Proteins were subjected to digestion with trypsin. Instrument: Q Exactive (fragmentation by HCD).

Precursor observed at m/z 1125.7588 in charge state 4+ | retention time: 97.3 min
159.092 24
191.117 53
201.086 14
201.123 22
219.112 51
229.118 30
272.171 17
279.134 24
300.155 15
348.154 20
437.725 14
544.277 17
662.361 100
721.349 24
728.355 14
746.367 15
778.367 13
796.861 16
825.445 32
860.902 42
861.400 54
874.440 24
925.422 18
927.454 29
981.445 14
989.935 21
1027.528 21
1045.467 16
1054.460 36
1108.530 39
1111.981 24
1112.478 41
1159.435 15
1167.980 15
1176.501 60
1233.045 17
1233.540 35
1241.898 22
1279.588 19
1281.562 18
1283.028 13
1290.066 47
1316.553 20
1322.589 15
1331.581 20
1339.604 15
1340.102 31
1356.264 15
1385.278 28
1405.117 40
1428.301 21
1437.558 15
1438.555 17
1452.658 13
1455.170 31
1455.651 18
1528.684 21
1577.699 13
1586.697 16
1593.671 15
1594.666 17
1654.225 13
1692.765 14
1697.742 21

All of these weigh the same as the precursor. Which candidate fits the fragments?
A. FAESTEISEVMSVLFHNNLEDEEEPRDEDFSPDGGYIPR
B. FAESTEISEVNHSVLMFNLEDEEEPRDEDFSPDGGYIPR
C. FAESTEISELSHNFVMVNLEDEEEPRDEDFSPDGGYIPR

Best fit: C
Match counts for b and y ions: 17 for A, 17 for B and 20 for C.

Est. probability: 99%
Labelled peaks: 662.36 [y6+] | 1176.50 [y20++] | 861.40 [y15++ M+1] | 191.12 [a2+] | 219.11 [b2+] | 1290.07 [y22++] | 860.90 [y15++] | 1112.48 [y19++ M+1] | 1405.12 [y24++] | 1108.53 [y10+] | 1054.46 [y18++] | 1233.54 [y21++ M+1] | 1340.10 [y23++ M+1] | 874.44 [y8+] | 1111.98 [y19++] | 201.12 [int(IS)] | 1241.90 [b32+++] | 989.94 [y17++] | 348.15 [b3+] | 925.42 [y16++] | 1281.56 [y22-NH3++] | 1233.05 [y21++] | 272.17 [y2+] | 796.86 [b14++] | 1045.47 [y18-H2O++] | 1339.60 [y23++] | 1167.98 [y20-NH3++] | 437.73 [y8++] | 981.45 [y17-NH3++] | 201.09 [int(AE)] | 778.37 [b7+]